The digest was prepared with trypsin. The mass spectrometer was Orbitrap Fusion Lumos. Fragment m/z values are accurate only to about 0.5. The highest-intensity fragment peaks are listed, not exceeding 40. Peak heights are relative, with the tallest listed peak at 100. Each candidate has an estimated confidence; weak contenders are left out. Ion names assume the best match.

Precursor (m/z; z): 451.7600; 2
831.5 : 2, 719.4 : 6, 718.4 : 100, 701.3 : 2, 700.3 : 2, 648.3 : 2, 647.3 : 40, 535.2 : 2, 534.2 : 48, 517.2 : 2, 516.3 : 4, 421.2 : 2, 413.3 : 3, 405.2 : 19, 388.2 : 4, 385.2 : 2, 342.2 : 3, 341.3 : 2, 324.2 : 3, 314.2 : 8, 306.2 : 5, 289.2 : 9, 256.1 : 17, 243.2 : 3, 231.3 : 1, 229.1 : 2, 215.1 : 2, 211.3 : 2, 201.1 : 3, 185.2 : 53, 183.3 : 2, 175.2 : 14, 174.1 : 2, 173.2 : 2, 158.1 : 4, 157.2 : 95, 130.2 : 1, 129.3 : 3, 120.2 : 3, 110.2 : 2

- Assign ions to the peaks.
  157.2 a2 | 175.2 y1 | 185.2 b2 | 256.1 b3 | 289.2 y2-NH3 | 306.2 y2 | 324.2 y5^2+ | 341.3 a4 | 388.2 y3-NH3 | 405.2 y3 | 516.3 y4-H2O | 534.2 y4 | 535.2 y4 isotope | 647.3 y5 | 648.3 y5 isotope | 718.4 y6 | 719.4 y6 isotope | 831.5 y7

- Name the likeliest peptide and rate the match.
  ALAIEVMR
Probability correct: 0.99